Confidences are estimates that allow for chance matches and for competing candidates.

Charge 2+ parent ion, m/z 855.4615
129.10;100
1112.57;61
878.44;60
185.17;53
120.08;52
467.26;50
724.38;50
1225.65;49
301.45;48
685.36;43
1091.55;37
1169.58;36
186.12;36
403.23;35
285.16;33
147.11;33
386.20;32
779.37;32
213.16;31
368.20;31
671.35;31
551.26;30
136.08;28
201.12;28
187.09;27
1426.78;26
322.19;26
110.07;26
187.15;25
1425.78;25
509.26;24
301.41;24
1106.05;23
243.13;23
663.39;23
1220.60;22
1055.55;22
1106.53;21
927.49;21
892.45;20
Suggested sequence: (cam)-VQTVLGQIEPDQLGR - 0.70 / other - 0.30
Labelled peaks: [(129.10, "a1"), (1112.57, "y10"), (467.26, "b4-H2O"), (1225.65, "y11"), (685.36, "y6"), (285.16, "b2"), (386.20, "b3"), (368.20, "b3-H2O"), (1426.78, "y13 isotope"), (1425.78, "y13"), (1055.55, "y9"), (927.49, "y8")]

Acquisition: The specimen is from Danio rerio. Sample conditions: material: gastrointestinal tract. Enzymatic digestion was performed using trypsin. Mass spectrometer Q Exactive HF, fragmentation HCD.